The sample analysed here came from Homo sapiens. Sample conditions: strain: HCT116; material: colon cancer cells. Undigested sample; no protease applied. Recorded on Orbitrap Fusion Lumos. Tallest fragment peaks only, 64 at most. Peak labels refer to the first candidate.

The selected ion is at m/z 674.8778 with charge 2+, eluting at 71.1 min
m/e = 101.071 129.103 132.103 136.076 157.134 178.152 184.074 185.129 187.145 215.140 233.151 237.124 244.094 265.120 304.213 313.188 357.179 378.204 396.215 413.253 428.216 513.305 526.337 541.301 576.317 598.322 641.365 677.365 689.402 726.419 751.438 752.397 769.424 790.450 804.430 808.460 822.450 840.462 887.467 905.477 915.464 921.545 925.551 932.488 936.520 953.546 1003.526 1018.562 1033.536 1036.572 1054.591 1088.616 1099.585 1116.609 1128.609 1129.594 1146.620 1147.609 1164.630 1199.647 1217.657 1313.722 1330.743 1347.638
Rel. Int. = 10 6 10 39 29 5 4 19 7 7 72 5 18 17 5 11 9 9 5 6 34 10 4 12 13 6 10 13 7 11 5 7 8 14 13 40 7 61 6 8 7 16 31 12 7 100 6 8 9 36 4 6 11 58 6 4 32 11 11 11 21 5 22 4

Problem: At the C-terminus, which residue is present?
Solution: L/I (leucine or isoleucine).

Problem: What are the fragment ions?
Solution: 101.071 Imm-Q; 132.103 y1; 136.076 Imm-Y; 157.134 a2; 185.129 b2; 215.140 y2-H2O; 233.151 y2; 237.124 int YT-CO; 244.094 int QD; 265.120 int YT; 313.188 b3; 357.179 int LQD; 378.204 y3-H2O; 396.215 y3; 413.253 int IGKN; 428.216 b4; 513.305 a5; 541.301 b5; 598.322 b6; 726.419 b7; 751.438 y6; 790.450 y7-H2O; 808.460 y7; 822.450 b8-H2O; 840.462 b8; 921.545 y8; 925.551 a9; 936.520 b9-NH3; 953.546 b9; 1018.562 y9-H2O; 1036.572 y9; 1088.616 a10; 1099.585 b10-NH3; 1116.609 b10; 1146.620 y10-H2O; 1147.609 y10-NH3; 1164.630 y10; 1199.647 b11-H2O; 1217.657 b11

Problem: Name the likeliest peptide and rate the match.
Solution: ALQDIGKNIYTI, probability 99%